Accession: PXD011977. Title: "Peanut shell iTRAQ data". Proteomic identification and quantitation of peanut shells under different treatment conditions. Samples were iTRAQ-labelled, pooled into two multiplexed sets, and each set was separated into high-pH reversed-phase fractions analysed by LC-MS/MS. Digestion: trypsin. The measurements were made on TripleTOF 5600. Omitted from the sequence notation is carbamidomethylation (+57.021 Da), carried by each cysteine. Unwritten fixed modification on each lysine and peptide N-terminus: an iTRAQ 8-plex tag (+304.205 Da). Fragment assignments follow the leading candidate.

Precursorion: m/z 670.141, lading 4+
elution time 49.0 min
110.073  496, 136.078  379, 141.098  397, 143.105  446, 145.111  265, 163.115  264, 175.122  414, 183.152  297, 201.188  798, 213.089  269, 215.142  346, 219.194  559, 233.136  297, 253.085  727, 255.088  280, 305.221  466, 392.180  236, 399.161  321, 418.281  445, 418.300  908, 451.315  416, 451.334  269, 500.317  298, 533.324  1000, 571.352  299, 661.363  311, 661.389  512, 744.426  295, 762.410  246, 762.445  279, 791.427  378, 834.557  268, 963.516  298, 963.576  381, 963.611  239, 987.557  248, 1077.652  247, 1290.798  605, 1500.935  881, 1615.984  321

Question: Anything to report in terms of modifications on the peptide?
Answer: None.

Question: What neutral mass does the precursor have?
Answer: (m/z − 1.00728) × 4 = 2676.535 Da.

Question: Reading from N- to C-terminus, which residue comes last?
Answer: Arginine (R)

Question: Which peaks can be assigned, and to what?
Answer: 175.122 = y1 +R, 834.557 = y4 +NIK, 963.576 = y5 +E, 1290.798 = y8 +TLL, 1500.935 = y10 +PL, 1615.984 = y11 +D, 418.300 = b1 +L, 533.324 = b2 +D, 661.389 = b3 +Q, 762.445 = b4 +T, 963.516 = b6 +SN, 744.426 = b4-H2O

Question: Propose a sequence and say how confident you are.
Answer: LDQTSNVDPLTLLENIKR
Reliability: 0.99

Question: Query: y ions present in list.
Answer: y1, y4, y5, y8, y10 and y11.

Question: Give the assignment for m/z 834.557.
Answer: The ion at m/z 834.557 is y4, corresponding to the last 4 residues (NIKR), charge 1+.

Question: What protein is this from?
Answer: 4-(cytidine 5'-diphospho)-2-C-methyl-D-erythritol kinase (Ahy_A08g037851, A0A445BS37), residues 274 to 291.